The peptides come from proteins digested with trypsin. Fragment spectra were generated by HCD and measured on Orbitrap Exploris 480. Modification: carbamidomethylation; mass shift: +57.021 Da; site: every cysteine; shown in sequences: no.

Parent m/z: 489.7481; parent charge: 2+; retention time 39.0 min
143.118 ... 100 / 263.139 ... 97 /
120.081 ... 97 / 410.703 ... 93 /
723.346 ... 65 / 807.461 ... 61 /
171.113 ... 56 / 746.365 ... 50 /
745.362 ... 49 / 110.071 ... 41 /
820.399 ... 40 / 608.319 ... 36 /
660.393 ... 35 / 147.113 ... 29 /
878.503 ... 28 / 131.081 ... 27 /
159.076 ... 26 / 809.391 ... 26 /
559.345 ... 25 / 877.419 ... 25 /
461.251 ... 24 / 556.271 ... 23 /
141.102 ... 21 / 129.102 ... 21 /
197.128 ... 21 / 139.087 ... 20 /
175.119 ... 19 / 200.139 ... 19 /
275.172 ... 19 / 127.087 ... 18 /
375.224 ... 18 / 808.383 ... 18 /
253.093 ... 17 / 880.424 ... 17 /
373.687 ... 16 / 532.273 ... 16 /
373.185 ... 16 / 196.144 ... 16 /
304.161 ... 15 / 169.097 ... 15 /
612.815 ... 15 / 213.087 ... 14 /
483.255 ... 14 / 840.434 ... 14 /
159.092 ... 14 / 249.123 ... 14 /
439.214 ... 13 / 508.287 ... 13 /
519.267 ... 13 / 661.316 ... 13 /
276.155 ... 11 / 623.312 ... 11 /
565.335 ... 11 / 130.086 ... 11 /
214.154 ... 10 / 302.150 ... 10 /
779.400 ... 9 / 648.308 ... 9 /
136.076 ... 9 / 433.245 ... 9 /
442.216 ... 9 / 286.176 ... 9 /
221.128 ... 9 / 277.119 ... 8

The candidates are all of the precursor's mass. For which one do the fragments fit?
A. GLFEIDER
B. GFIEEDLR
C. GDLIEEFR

Choice A (GLFEIDER).

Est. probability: 0.99
What each peak is: 143.12: a2, 120.08: Imm-F, 171.11: b2, 175.12: y1, 808.38: y6, 532.27: y4, 304.16: y2, 661.32: y5